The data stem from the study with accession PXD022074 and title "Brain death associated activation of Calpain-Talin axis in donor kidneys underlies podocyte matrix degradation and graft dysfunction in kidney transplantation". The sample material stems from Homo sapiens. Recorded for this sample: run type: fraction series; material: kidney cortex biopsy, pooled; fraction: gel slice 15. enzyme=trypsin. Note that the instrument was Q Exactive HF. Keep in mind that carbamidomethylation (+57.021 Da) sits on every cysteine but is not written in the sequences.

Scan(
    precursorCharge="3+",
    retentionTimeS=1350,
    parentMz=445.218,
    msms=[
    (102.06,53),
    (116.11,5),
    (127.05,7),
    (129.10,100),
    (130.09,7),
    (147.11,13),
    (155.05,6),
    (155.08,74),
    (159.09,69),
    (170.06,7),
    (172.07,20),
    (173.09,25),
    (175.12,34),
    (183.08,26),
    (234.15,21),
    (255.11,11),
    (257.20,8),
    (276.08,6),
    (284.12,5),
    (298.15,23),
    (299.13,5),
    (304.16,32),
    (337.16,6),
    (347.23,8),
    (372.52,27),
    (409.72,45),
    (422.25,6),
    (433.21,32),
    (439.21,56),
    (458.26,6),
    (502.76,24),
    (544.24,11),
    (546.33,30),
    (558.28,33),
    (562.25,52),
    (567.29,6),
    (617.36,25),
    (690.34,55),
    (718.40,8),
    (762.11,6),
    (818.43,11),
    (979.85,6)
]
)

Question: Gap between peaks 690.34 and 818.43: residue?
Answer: A gap of 128.09 fits lysine (K), residue mass 128.09.

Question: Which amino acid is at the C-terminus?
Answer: Arginine (R).

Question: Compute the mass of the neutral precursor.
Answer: Taking the proton mass 1.00728 off the m/z and then multiplying by 3 gives 1332.632 Da.

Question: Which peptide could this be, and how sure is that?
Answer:
- EAEWKKEEER (secure, 99%)

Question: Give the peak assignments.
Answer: a1 at 102.06, W immonium at 159.09, a2 at 173.09, y1 at 175.12, b2-H2O at 183.08, internal-KK at 257.20, y2 at 304.16, y5-NH3++ at 337.16, y6++ at 409.72, y3 at 433.21, precursor-H2O+++ at 439.21, y7++ at 502.76, y4-H2O at 544.24, y8-H2O++ at 558.28, y4 at 562.25, y8++ at 567.29, y5 at 690.34, y6 at 818.43

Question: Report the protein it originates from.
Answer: DDRGK domain-containing protein 1 (DDRGK1, Q96HY6), residues 153 to 162.

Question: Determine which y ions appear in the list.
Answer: y1, y2, y3, y4, y5, y6, y7 and y8.

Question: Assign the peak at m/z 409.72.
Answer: m/z 409.72: y6++, the last 6 residues (KKEEER), charge 2+.

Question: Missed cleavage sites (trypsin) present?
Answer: The chain stayed uncut after K5 and K6, which makes 2.